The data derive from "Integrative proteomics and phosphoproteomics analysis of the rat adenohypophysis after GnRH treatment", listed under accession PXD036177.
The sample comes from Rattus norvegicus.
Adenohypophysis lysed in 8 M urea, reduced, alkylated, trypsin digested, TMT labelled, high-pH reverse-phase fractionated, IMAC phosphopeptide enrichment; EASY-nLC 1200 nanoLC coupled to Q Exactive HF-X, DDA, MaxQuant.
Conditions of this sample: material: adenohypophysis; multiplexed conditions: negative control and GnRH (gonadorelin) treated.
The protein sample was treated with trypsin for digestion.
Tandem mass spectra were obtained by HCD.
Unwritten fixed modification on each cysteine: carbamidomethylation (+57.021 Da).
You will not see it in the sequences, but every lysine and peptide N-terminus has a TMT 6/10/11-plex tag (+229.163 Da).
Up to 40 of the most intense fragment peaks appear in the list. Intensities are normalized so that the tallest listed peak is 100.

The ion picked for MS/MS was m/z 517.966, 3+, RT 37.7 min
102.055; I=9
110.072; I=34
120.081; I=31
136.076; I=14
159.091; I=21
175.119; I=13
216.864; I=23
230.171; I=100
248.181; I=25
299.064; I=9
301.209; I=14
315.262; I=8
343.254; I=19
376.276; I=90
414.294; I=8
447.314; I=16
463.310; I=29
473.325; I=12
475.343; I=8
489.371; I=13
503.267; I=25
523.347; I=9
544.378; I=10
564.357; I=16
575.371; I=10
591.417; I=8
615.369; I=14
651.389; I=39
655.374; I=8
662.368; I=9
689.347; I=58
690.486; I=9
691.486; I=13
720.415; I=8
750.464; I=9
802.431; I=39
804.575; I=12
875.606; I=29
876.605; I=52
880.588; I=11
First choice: GSEWLVSTSK
Conf.: confident
Elemental formula: C64[13C]8H116N14[15N]2O21
Theoretical neutral mass: 1550.8710 Da
Bonds covered: 7 of 9
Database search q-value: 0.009
Measured neutral mass: 1550.876 Da
Peak annotations: 230.17 = intact tag, 376.28 = y1, 689.35 = b4, 651.39 = y4, 802.43 = b5, 463.31 = y2, 503.27 = b3, 159.09 = imm W, 564.36 = y3, 102.06 = imm E, 750.46 = y5